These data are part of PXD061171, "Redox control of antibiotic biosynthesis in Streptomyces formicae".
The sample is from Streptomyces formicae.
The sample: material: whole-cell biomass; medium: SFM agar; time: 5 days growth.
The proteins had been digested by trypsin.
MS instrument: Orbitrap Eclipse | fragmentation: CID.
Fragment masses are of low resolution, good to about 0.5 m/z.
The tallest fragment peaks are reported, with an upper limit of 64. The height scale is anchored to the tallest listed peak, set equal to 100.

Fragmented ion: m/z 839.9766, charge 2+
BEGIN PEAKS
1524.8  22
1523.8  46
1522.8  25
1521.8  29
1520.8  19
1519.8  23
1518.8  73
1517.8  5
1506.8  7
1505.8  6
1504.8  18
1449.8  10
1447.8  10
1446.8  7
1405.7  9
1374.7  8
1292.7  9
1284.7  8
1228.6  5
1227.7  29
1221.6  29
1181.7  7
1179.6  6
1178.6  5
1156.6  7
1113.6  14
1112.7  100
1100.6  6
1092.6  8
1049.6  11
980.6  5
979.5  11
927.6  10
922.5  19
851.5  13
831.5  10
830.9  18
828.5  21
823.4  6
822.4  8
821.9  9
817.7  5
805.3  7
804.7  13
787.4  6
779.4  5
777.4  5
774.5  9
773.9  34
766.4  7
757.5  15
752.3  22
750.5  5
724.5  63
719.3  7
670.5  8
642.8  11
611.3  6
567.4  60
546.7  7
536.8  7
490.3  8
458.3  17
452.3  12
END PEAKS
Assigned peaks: y4 = 458.3, y7 +GLE = 757.5, y8 +A = 828.5, y9 +V = 927.6, y11 +GQ = 1112.7, y12 +D = 1227.7, b1 +[TMTpro]-F = 452.3, b2 +D = 567.4, b4 +GQ = 752.3, b5 +V = 851.5, b6 +A = 922.5, b7 +G = 979.5, b8 +L = 1092.6, b9 +E = 1221.6, b10 +A = 1292.7, b11 +L = 1405.7, b12 +V = 1504.8, a4 = 724.5, prec-H2O 2+ = 830.9, b7 13C = 980.6, y11 13C = 1113.6, y12 13C = 1228.6, b12 13C = 1505.8
Matches:
* [TMTpro]-FDGQVAGLEALVR (confidence 99%)
PTMs: a TMTpro tag on the N-terminus | Precursor mass error: +0.7 ppm | Backbone bonds with an ion: 11 of 12 | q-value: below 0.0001 | From protein: Phosphodiesterase (KY5_5653, A0A291QG54) | Species: Streptomyces formicae | Residues whose order the peaks leave open: G3-Q4